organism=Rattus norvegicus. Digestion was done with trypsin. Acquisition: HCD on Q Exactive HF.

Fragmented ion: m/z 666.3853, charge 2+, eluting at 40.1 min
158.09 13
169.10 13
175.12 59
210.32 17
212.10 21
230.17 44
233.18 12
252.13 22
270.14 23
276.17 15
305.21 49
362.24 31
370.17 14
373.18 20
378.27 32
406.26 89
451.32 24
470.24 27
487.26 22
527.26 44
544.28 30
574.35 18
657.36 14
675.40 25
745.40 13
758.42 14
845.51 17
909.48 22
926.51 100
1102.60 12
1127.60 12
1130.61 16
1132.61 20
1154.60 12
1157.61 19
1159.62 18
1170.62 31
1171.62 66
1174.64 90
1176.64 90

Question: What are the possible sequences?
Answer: (tmtpro)-TPATLGPNTR
Chance of being right: 99%

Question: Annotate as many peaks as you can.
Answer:
158.09 → y1-NH3
169.10 → int. PA
175.12 → y1
212.10 → int. PN
252.13 → int. PAT-H2O
270.14 → int. PAT
276.17 → y2
305.21 → whole tag
370.17 → int. GPNT
373.18 → y3-NH3
378.27 → a1
406.26 → b1
470.24 → y4-NH3
487.26 → y4
527.26 → y5-NH3
544.28 → y5
574.35 → b3
657.36 → y6
675.40 → b4
758.42 → y7
845.51 → b6
909.48 → y9-NH3
926.51 → y9

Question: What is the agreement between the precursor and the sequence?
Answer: Taking 666.3838 as the calculated m/z, the error equals +2.3 ppm.

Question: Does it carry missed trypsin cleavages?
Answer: No.